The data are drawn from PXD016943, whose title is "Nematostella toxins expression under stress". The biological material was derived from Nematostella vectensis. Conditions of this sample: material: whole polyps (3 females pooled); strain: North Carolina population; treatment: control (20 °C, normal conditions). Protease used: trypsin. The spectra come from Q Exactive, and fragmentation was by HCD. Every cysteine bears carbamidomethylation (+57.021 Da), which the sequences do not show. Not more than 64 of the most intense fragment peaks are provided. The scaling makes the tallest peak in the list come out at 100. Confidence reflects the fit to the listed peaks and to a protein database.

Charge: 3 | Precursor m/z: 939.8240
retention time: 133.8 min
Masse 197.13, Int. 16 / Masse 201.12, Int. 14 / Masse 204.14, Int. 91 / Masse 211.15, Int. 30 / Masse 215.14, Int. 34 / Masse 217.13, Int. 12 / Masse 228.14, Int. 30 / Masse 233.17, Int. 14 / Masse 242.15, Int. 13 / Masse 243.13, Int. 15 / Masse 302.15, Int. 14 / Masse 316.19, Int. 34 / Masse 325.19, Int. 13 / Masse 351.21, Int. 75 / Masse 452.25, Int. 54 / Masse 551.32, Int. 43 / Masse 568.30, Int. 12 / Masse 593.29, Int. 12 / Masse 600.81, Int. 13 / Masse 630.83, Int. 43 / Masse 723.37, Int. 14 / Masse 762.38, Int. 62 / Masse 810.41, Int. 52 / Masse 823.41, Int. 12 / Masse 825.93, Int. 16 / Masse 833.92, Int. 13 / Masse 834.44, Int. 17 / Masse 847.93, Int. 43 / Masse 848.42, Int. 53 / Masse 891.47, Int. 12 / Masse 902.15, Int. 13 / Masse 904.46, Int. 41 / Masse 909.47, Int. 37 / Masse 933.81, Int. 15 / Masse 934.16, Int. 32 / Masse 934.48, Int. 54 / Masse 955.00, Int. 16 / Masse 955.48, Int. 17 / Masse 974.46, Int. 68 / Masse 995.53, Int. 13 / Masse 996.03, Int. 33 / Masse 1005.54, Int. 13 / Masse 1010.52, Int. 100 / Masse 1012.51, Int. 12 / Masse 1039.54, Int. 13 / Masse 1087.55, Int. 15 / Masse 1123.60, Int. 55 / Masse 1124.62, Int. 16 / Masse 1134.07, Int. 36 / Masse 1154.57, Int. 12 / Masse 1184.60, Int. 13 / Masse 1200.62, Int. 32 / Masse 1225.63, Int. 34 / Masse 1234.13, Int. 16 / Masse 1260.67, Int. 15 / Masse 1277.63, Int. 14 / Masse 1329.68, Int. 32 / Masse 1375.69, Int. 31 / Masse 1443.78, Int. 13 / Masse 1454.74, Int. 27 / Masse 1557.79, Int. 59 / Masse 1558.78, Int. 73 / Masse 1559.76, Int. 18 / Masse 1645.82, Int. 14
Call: DRFETIPDLLELDHLTVSGDVTFGK
Match confidence: firm
PTMs: none; Mass error: +9.6 ppm; Explained intensity: 72%; Bond coverage: 16 of 24; From protein: UTP--glucose-1-phosphate uridylyltransferase (NEMVEDRAFT_v1g178554, A7RIW3); Protein positions: 436-460
Marked peaks: 1010.52 (y10), 204.14 (y2), 351.21 (y3), 1558.78 (b13 13C), 974.46 (b8), 762.38 (b6), 1557.79 (b13), 1123.60 (y11), 452.25 (y4), 810.41 (y8), 551.32 (y5), 847.93 (b14^2), 630.83 (y12^2), 904.46 (b15^2), 909.47 (y9), 1134.07 (b20^2), 215.14 (internal TI), 1225.63 (b22-NH3^2), 996.03 (b17-NH3^2), 1200.62 (b10), 1329.68 (b11), 1375.69 (y13), 211.15 (internal IP), 1234.13 (b22^2), 955.00 (b16^2), 197.13 (internal TI-H2O), 1087.55 (b9), 243.13 (internal LE), 1260.67 (y12), 933.81 (parent-H2O^3), 201.12 (internal TV), 723.37 (y7), 600.81 (b10^2), 995.53 (b17-H2O^2), 1039.54 (b18-NH3^2), 568.30 (internal PDLLE), 891.47 (y9-H2O)